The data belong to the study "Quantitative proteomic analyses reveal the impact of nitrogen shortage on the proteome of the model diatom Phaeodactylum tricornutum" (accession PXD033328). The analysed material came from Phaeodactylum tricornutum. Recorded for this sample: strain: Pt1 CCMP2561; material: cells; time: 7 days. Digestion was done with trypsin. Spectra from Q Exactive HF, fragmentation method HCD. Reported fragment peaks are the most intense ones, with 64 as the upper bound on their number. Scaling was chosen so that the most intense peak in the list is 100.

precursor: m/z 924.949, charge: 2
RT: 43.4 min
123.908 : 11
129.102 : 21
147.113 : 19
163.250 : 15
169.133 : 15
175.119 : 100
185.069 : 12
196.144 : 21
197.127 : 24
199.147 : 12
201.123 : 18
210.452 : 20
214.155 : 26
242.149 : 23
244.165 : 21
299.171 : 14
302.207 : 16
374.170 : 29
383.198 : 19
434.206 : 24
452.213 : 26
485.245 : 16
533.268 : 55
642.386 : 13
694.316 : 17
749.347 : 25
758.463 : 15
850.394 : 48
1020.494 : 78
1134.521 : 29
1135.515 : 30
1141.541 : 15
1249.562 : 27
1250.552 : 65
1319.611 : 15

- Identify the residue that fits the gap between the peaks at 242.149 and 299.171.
  It works out to 57.022, which fits glycine (G) (residue mass 57.021).

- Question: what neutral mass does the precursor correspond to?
  Evaluating 2 × (m/z − 1.00728) gives 1847.883 Da.

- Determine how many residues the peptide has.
  18 residues.

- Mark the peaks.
    175.119 y1+
  201.123 int(SL)
  214.155 a2+
  242.149 b2+
  299.171 b3+
  383.198 b4-NH3+
  533.268 y5+
  749.347 y7+
  850.394 y8+
  1020.494 y10+
  1249.562 y12+

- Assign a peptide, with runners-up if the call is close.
  QLGTSLDNGLTTDEASAR (99%)